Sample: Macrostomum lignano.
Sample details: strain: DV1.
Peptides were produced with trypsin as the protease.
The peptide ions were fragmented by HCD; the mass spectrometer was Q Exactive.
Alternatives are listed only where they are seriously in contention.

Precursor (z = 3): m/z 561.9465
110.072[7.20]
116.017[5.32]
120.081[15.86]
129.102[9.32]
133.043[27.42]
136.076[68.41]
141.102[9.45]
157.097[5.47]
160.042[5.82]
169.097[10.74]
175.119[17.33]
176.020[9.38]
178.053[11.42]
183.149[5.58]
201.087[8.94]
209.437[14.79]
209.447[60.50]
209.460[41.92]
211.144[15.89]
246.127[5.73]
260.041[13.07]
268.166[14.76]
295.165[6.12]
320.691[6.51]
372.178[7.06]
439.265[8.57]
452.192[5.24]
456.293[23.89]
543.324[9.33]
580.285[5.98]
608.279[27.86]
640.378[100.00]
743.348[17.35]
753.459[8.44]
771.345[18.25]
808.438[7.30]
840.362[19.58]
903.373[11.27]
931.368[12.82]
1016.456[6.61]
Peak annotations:
133.04  immonium C(cam)
136.08  immonium Y
175.12  y1
183.15  int. LP-CO
211.14  int. LP
320.69  y6++
439.27  y4-NH3
456.29  y4
543.32  y5
580.29  a6
608.28  b6
640.38  y6
743.35  a7
753.46  y7
771.35  b7
903.37  a8
931.37  b8
Peptide: SRGSGYYC[+57.0215]LPSPLAR [high]
PTMs: carbamidomethylation on C8; Formula: C73H114N22O22S; Theoretical neutral mass: 1682.8199 Da; Mass error: -1.3 ppm; Intensity explained: 56%; Neutral mass: 1682.818 Da; Residues whose order the peaks leave open: S1-Y6, P12-A14